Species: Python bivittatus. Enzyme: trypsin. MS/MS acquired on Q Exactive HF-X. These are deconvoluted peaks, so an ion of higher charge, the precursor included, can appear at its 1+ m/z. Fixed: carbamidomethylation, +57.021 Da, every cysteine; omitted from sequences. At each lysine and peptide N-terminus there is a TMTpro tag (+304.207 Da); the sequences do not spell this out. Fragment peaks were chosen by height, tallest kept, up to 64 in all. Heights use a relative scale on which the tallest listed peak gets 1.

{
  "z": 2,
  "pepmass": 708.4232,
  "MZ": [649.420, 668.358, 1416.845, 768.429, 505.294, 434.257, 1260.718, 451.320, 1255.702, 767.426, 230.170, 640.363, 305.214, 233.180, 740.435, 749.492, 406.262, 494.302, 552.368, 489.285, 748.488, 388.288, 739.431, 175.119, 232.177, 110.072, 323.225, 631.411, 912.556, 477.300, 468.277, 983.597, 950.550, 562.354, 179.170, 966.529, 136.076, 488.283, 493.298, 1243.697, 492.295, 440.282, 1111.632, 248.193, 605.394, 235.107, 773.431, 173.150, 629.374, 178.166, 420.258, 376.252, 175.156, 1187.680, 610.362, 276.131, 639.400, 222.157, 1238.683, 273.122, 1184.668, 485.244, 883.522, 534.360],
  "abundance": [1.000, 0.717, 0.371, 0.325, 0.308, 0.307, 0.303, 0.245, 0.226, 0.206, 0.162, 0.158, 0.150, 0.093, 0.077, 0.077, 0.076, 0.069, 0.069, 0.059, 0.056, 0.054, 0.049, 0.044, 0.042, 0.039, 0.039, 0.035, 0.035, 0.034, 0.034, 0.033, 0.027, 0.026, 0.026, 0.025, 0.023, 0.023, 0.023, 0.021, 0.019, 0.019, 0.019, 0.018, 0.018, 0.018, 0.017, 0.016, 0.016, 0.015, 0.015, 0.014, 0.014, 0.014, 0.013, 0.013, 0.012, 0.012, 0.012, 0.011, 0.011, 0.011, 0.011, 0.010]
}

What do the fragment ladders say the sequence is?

Converting the precursor at m/z 708.4232 (2+) to neutral mass gives 1414.832 Da.

In the y series, reading runs from the C-terminus and begins at water plus a proton (19.018):
y1 451.320: +432.302 = K(+304.21)
y2 552.368: +101.048 = T
y3 649.420: +97.052 = P
y4 748.488: +99.068 = V
From the final y ion to the whole peptide (MH+): 667.35 = an unresolved gap

b series from the N-terminal end, starting value H+ (1.007):
b1 434.257: +433.250 = E with the terminal +304.21
b2 505.294: +71.037 = A
b3 668.358: +163.064 = Y
b4 767.426: +99.068 = V
(MH+ - H2O) less the final b ion: 630.40 = an unresolved gap

matched_peptide = EAYVPTK; calculated_mass = 1414.832 Da.

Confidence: high
Assignments: Y immonium (136.076), internal AY (235.107), intact tag (305.214), a(1) (406.262), b(1) (434.257), y(1) (451.320), a(2) (477.300), b(2) (505.294), y(2)-H2O (534.360), y(2) (552.368), y(3)-H2O (631.411), a(3) (640.363), y(3) (649.420), b(3) (668.358), a(4) (739.431), y(4) (748.488), b(4) (767.426)